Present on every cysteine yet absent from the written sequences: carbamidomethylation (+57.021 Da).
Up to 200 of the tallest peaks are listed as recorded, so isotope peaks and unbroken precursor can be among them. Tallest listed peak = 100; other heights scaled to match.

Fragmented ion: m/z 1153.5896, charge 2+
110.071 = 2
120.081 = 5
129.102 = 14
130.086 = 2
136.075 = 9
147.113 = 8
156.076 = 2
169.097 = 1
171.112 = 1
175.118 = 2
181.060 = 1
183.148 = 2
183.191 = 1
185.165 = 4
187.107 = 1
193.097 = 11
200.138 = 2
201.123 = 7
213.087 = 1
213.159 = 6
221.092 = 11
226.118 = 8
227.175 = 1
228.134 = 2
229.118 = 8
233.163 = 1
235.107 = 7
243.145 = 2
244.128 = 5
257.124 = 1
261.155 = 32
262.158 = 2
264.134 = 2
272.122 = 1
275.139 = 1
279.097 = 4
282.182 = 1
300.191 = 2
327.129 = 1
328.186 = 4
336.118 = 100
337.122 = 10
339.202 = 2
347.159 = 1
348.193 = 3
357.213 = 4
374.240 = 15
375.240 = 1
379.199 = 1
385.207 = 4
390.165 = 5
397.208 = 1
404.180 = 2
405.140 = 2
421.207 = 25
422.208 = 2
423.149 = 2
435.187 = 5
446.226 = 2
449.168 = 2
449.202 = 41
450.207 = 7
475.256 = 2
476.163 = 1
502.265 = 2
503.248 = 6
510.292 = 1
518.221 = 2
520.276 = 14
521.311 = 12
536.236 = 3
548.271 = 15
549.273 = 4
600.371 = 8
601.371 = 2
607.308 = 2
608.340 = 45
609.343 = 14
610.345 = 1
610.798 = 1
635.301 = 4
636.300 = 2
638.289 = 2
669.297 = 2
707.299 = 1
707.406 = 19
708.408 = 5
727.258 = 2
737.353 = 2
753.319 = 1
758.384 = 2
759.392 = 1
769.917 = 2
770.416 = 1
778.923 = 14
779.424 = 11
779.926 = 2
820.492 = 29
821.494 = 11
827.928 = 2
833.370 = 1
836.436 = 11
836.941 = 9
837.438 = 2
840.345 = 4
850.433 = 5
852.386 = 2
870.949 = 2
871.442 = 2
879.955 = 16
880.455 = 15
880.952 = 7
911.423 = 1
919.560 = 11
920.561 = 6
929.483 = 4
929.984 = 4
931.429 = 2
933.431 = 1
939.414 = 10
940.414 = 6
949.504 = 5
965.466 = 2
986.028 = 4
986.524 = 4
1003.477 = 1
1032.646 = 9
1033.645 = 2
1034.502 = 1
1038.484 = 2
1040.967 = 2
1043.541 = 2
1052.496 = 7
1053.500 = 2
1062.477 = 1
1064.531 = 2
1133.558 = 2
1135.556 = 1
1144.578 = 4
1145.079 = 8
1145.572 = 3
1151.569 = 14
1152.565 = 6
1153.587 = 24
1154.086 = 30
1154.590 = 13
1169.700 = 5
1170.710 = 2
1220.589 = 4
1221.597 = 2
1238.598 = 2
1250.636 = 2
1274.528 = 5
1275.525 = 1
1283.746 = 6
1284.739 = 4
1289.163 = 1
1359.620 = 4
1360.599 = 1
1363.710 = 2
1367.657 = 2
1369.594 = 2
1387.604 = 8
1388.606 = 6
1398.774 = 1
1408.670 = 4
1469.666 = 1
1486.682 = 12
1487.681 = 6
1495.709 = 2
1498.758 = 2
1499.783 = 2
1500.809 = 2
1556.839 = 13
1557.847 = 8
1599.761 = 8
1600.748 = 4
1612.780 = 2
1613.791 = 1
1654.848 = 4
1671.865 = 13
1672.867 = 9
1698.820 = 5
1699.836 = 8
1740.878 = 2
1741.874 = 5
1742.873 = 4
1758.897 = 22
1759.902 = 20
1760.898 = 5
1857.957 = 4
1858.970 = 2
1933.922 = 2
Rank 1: GYDLVSN[+0.9840]GTDNHLVLVSFLNK (99%)
Calculated mass: 2305.1590 Da
Mass error: +2.4 ppm
Backbone bonds with an ion: 18 of 20
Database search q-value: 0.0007
Fragment ions:
- 110.071: imm. H
- 120.081: imm. F
- 129.102: y_1-H2O
- 130.086: y_1-NH3
- 136.075: imm. Y
- 147.113: y_1
- 169.097: int VS-H2O
- 185.165: int LV-CO
- 187.107: int VS
- 193.097: a_2
- 200.138: int LN-CO
- 201.123: int DL-CO
- 213.159: int LV
- 221.092: b_2
- 228.134: int LN
- 229.118: int DL
- 235.107: int SF
- 243.145: y_2-H2O
- 244.128: y_2-NH3
- 261.155: y_2
- 262.158: y_2 13C
- 279.097: int YD
- 282.182: int LVS-H2O
- 300.191: int LVS
- 328.186: int DLV
- 336.118: b_3
- 337.122: b_3 13C
- 348.193: int SFL
- 357.213: y_3-NH3
- 374.240: y_3
- 375.240: y_3 13C
- 421.207: a_4
- 422.208: a_4 13C
- 449.202: b_4
- 450.207: b_4 13C
- 520.276: a_5
- 521.311: y_4
- 548.271: b_5
- 549.273: b_5 13C
- 607.308: a_6
- 608.340: y_5
- 609.343: y_5 13C
- 610.345: y_5 13C2
- 635.301: b_6
- 636.300: b_6 13C
- 707.406: y_6
- 708.408: y_6 13C
- 769.917: y_14-H2O^2
- 770.416: y_14-H2O^2 13C
- 778.923: y_14^2
- 779.424: y_14^2 13C
- 779.926: y_14^2 13C2
- 820.492: y_7
- 821.494: y_7 13C
- 827.928: y_15-NH3^2
- 836.436: y_15^2
- 836.941: y_15^2 13C
- 837.438: y_15^2 13C2
- 870.949: y_16-H2O^2
- 879.955: y_16^2
- 880.455: y_16^2 13C
- 880.952: y_16^2 13C2
- 919.560: y_8
- 920.561: y_8 13C
- 929.483: y_17^2
- 929.984: y_17^2 13C
- 986.028: y_18^2
- 986.524: y_18^2 13C
- 1032.646: y_9
- 1033.645: y_9 13C
- 1043.541: y_19^2
- 1144.578: precursor-H2O^2
- 1145.079: precursor-NH3^2
- 1145.572: precursor-NH3^2 13C
- 1153.587: precursor^2
- 1154.086: precursor^2 13C
- 1154.590: precursor^2 13C2
- 1169.700: y_10
- 1170.710: y_10 13C
- 1274.528: b_12
- 1275.525: b_12 13C
- 1283.746: y_11
- 1284.739: y_11 13C
- 1359.620: a_13
- 1369.594: b_13-H2O
- 1387.604: b_13
- 1388.606: b_13 13C
- 1398.774: y_12
- 1486.682: b_14
- 1487.681: b_14 13C
- 1556.839: y_14
- 1557.847: y_14 13C
- 1599.761: b_15
- 1654.848: y_15-NH3
- 1671.865: y_15
- 1672.867: y_15 13C
- 1698.820: b_16
- 1699.836: b_16 13C
- 1740.878: y_16-H2O
- 1741.874: y_16-NH3
- 1742.873: y_16-NH3 13C
- 1758.897: y_16
- 1759.902: y_16 13C
- 1760.898: y_16 13C2
- 1857.957: y_17
- 1858.970: y_17 13C

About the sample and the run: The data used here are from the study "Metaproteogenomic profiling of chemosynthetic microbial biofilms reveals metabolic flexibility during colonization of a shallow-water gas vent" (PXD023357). Experimental condition: organism: microbial mat metagenome (Epsilon- and Gammaproteobacteria); material: filamentous microbial biofilm; setting: shallow-water marine gas vent, about 3 m depth; extract: total protein, Laemmli buffer and urea, in-gel trypsin digest; method: label-free nanoLC-MS/MS, C18, Q Exactive HF, data-dependent acquisition. The protease here was trypsin.